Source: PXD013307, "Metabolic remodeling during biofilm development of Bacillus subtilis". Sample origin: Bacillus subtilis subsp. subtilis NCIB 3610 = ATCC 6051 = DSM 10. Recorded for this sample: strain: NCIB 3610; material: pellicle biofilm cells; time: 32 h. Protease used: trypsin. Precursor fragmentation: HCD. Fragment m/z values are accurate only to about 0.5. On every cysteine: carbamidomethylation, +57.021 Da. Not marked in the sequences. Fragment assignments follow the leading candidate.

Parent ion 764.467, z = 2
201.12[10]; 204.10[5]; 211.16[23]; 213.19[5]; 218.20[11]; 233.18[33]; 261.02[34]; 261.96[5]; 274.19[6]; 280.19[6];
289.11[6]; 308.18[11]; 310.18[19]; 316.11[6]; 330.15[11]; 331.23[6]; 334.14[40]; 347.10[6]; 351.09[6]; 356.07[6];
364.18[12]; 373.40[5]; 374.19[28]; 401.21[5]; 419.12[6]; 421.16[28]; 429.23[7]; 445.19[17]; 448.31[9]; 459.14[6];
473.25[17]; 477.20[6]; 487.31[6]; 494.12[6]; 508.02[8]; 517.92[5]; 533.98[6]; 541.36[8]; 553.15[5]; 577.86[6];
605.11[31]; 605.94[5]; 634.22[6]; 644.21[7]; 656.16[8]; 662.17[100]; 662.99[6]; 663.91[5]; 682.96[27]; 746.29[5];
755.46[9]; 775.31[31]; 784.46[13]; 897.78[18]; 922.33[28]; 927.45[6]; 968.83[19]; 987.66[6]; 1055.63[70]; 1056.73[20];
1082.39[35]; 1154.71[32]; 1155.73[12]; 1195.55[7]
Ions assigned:
m/z 218.20: y2
m/z 331.23: y3
m/z 541.36: y5
m/z 784.46: y7
m/z 1055.63: y10
m/z 1154.71: y11
m/z 577.86: y11^2
m/z 682.96: y13^2
m/z 261.02: b2
m/z 374.19: b3
m/z 473.25: b4
m/z 987.66: b9
m/z 201.12: y2-17
m/z 233.18: a2
m/z 445.19: a4
m/z 755.46: prec-18^2
m/z 1056.73: y10+i
m/z 1155.73: y11+i
Rank 1: YPLVSALSRPLIAK - high
Mods: none
Elemental formula: C72H122N18O18
Intensity explained: 37%
Cleavages seen: 8 of 13
From protein: Argininosuccinate synthase (argG, O34347)
Protein's organism: Bacillus subtilis
Measured neutral mass: 1526.919 Da
Residues the ladder does not order: S5-L7, S8-R9, P10-L11, A13-K14